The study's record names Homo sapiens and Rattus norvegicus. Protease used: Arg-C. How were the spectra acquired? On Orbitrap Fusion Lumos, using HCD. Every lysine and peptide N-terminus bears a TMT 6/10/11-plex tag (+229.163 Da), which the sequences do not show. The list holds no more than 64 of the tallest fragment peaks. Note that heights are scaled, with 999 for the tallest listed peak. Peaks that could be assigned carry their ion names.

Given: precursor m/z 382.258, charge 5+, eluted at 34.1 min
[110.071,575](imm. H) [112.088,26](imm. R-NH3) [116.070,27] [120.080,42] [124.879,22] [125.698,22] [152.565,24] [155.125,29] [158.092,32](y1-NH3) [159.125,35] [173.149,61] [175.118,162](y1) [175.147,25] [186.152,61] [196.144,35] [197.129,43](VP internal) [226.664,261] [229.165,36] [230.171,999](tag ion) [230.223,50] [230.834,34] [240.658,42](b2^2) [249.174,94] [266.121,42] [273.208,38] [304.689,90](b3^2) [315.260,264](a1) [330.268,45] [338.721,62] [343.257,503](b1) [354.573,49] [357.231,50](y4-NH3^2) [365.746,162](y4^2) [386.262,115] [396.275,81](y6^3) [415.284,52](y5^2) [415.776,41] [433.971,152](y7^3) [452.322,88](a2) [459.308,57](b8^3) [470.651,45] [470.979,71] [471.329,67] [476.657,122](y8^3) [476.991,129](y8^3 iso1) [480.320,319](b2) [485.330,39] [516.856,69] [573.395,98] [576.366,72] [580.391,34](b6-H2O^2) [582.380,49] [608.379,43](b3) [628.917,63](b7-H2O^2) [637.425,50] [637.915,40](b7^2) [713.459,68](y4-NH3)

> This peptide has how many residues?
10 residues long.

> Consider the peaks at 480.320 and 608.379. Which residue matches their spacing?
Between the peaks lies a gap of 128.059, matching glutamine (Q), for which the residue mass is 128.059.

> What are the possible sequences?
- LHQLKVPTKR (secure)

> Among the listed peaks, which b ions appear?
b1, b2, b3, b7 and b8.

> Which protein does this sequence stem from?
Probable rRNA-processing protein EBP2 (EBNA1BP2, Q99848, Homo sapiens), residues 123 to 132.

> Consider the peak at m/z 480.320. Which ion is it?
m/z 480.320 is identified as b2, representing the first 2 residues (LH), charge 1+.

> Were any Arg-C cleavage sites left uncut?
The peptide contains none.